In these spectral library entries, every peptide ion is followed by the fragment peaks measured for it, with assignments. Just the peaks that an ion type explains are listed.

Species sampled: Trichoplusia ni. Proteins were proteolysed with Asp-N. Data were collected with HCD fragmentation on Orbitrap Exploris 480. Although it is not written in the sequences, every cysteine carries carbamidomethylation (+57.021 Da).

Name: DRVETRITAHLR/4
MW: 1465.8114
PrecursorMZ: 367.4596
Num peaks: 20
175.12 33 y(1)
213.13 54 y(3) 2+
255.11 9 b(2)-NH3
271.18 11 y(2)-NH3
272.13 16 b(2)
288.20 100 y(2)
323.20 41 y(8) 3+
338.70 24 y(11) 4+
338.96 18 y(11) 4+ isotope
362.96 10 parent-H2O 4+
371.20 10 b(3)
379.20 21 b(6) 2+
385.22 13 int RVE
425.26 26 y(3)
484.30 9 y(8) 2+
486.27 31 b(8) 2+
496.30 10 y(4)
500.25 8 b(4)
521.79 33 b(9) 2+
540.31 8 y(9)-NH3 2+
ID confidence: very high